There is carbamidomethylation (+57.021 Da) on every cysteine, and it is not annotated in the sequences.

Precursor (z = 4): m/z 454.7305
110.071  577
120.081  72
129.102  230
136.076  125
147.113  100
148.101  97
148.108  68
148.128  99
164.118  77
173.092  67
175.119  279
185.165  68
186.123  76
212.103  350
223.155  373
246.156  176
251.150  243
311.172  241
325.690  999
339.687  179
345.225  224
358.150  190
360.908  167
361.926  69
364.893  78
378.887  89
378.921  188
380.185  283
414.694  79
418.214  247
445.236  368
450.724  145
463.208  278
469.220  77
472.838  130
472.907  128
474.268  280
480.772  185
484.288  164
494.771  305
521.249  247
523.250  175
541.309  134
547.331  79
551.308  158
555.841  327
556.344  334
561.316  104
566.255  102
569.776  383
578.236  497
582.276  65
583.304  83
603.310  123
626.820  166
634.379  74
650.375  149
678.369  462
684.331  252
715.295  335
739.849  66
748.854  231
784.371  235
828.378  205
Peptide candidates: {"VLRDGHPNVLHDCQR": 0.99}
Modifications: only the fixed ones; Formula: C75H122N28O23S; Monoisotopic mass: 1814.8958 Da; Mass error: -1.6 ppm; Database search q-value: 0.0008; From protein: Huntingtin-interacting protein 1-related protein (HIP1R, O75146); Protein positions: 93-107; Organism: Homo sapiens; Residues the ladder does not order: V1-D4, C13-Q14
Ions assigned:
110.071  577 "imm H"
120.081  72 "?"
129.102  230 "?"
136.076  125 "?"
147.113  100 "?"
148.101  97 "?"
148.108  68 "?"
148.128  99 "?"
164.118  77 "?"
173.092  67 "?"
175.119  279 "y1"
185.165  68 "a2"
186.123  76 "?"
212.103  350 "internal-PN"
223.155  373 "internal-LH-CO"
246.156  176 "?"
251.150  243 "internal-LH"
311.172  241 "internal-PNV"
325.690  999 "?"
339.687  179 "b6(2+)"
345.225  224 "?"
358.150  190 "y5(2+)"
360.908  167 "?"
361.926  69 "?"
364.893  78 "?"
378.887  89 "?"
378.921  188 "?"
380.185  283 "y9(3+)"
414.694  79 "y6(2+)"
418.214  247 "?"
445.236  368 "b8(2+)"
450.724  145 "?"
463.208  278 "y3"
469.220  77 "?"
472.838  130 "?"
472.907  128 "?"
474.268  280 "?"
480.772  185 "?"
484.288  164 "b4"
494.771  305 "b9(2+)"
521.249  247 "y8(2+)"
523.250  175 "?"
541.309  134 "b5"
547.331  79 "?"
551.308  158 "b10(2+)"
555.841  327 "?"
556.344  334 "?"
561.316  104 "internal-PNVLH"
566.255  102 "?"
569.776  383 "y9(2+)"
578.236  497 "y4"
582.276  65 "?"
583.304  83 "?"
603.310  123 "?"
626.820  166 "?"
634.379  74 "?"
650.375  149 "a6"
678.369  462 "b6"
684.331  252 "?"
715.295  335 "y5"
739.849  66 "?"
748.854  231 "b13-NH3(2+)"
784.371  235 "?"
828.378  205 "y6"

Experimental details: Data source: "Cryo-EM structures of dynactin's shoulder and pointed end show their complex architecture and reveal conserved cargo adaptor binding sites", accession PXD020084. The material is from Homo sapiens. Structural study of the dynactin complex combining cryo-EM with crosslinking mass spectrometry to build models of the shoulder and pointed end. Purified dynactin was crosslinked with BS3, digested, and crosslinked peptides were enriched by strong cation exchange and size exclusion chromatography fractionation before LC-MS/MS; crosslinks support subunit assignment. The proteins were cleaved with trypsin. Acquisition was done on Orbitrap Fusion Lumos.